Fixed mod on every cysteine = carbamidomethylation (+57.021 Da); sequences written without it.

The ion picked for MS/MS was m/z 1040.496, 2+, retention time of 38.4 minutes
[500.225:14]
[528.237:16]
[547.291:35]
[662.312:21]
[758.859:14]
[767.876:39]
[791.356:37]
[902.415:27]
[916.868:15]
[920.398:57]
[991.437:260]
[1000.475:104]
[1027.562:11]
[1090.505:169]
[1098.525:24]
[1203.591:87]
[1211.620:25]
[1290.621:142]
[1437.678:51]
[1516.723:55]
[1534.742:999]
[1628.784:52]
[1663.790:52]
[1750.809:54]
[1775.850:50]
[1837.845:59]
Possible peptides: {"ELSSEPFSLVAEEDSGDLR": "almost certain"}
Calculated mass: 2078.9644 Da
Intensity explained: 86%
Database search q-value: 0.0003
Neutral mass: 2078.977 Da
Order not fixed by the main ion series: E1-L2, S15-R19
Peak identities: 547.291 [y5], 662.312 [y6], 791.356 [y7], 920.398 [y8], 991.437 [y9], 1090.505 [y10], 1203.591 [y11], 1290.621 [y12], 1437.678 [y13], 1534.742 [y14], 767.876 [y14(2+)], 1663.790 [y15], 1750.809 [y16], 1837.845 [y17], 1516.723 [y14-H2O], 528.237 [b5-H2O]

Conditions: The biological material was derived from Arabidopsis thaliana. Experimental condition: strain: Col-0; time: 2.5 weeks growth; medium: soil, 16 hour photoperiod. The protein sample was treated with trypsin for digestion. MS instrument: Q Exactive.